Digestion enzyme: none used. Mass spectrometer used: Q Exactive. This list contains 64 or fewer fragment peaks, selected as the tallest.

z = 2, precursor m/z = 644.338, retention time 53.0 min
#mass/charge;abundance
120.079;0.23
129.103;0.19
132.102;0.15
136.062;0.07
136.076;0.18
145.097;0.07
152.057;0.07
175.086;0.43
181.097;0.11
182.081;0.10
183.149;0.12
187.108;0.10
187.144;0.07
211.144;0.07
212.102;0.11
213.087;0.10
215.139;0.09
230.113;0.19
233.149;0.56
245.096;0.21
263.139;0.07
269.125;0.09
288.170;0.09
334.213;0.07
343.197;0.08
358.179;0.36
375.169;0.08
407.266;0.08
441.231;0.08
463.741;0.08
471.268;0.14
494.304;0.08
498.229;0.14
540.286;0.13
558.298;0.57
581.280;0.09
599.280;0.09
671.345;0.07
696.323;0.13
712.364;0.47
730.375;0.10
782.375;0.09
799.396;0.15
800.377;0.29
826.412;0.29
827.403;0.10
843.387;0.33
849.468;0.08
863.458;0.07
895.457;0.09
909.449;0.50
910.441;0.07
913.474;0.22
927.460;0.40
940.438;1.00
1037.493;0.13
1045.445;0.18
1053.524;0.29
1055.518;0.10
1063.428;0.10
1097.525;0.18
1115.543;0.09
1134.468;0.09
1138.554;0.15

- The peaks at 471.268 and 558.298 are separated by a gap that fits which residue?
  The residue matching the gap of 87.030 is serine (S), residue mass 87.032.

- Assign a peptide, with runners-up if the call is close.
  1) M(+15.99)PILSPGNTQTL (confident, 98%)

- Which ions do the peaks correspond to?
  132.10 y(1), 181.10 b(2)-CH4SO, 183.15 PI-CO internal, 211.14 PI internal, 212.10 TQ-H2O internal, 215.14 y(2)-H2O, 230.11 TQ internal, 233.15 y(2), 245.10 b(2), 269.13 PGN internal, 343.20 y(3)-H2O, 358.18 b(3), 407.27 b(4)-CH4SO, 471.27 b(4), 498.23 PGNTQ internal, 540.29 b(5)-H2O, 558.30 b(5), 599.28 PGNTQT internal, 712.36 b(7), 730.38 y(7), 799.40 y(8)-H2O, 800.38 y(8)-NH3, 826.41 b(8), 863.46 b(9)-CH4SO, 909.45 b(9)-H2O, 910.44 b(9)-NH3, 927.46 b(9), 1055.52 b(10), 1138.55 b(11)-H2O

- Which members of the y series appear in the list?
  y1, y2 and y7.

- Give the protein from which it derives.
  Nuclear pore complex protein Nup85 (NUP85, Q9BW27), residues 240 to 251.

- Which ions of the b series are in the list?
  b2, b3, b4, b5, b7, b8, b9 and b10.